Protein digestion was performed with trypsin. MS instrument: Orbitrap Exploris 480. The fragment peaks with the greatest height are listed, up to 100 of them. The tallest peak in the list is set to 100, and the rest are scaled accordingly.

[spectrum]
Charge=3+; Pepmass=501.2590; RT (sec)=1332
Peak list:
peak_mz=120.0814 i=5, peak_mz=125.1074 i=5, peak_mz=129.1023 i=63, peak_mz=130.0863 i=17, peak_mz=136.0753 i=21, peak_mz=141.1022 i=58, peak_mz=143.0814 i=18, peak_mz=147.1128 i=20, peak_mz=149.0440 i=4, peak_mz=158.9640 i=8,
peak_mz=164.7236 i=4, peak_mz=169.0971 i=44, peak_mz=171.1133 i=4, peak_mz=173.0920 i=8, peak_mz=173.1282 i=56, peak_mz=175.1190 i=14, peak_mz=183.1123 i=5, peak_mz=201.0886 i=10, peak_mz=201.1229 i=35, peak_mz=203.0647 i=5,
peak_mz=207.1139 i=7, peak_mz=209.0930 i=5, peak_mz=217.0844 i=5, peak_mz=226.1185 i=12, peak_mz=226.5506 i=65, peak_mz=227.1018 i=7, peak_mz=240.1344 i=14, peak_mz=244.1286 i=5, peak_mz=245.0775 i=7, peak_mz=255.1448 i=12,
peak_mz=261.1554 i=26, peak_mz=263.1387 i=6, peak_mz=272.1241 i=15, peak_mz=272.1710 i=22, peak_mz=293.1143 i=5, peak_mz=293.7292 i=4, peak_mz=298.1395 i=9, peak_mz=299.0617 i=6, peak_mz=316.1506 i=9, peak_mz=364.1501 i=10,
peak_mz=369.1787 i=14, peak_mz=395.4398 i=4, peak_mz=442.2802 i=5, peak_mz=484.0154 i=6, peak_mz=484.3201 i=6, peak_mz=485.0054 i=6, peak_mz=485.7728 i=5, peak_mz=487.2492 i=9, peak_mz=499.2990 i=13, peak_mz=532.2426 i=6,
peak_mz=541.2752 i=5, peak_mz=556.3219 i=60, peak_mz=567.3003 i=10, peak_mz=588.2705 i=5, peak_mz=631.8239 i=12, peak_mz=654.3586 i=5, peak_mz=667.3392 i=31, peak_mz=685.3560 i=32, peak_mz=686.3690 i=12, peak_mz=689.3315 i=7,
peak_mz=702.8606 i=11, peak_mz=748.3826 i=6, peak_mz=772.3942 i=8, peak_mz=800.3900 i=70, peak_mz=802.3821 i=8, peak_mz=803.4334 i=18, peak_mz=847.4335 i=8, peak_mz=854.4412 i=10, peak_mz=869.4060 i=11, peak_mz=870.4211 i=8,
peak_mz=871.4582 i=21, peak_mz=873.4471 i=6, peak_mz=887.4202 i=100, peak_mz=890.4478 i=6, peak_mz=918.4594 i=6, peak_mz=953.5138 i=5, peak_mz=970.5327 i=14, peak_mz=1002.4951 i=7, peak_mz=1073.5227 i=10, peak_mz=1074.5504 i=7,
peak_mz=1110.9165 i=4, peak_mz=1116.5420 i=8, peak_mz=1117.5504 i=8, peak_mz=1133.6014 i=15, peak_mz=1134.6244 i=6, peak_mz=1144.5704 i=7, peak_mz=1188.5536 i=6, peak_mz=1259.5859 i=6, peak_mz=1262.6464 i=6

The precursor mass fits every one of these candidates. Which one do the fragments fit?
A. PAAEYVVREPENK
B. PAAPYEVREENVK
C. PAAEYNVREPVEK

Choice A (PAAEYVVREPENK). Tally of matched b and y ions: 18 for A, 7 for B and 13 for C.

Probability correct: 99%
Peaks accounted for: 147.1128: y1, 261.1554: y2, 487.2492: y4, 244.1286: y4^2+, 772.3942: y6, 871.4582: y7, 970.5327: y8, 485.7728: y8^2+, 1133.6014: y9, 567.3003: y9^2+, 1262.6464: y10, 631.8239: y10^2+, 667.3392: y11^2+, 702.8606: y12^2+, 169.0971: b2, 240.1344: b3, 369.1787: b4, 532.2426: b5, 129.1023: y1-H2O, 130.0863: y1-NH3, 854.4412: y7-NH3, 953.5138: y8-NH3, 141.1022: a2, 272.1241: int. AAE, 364.1501: int. AEY, 136.0753: Imm-Y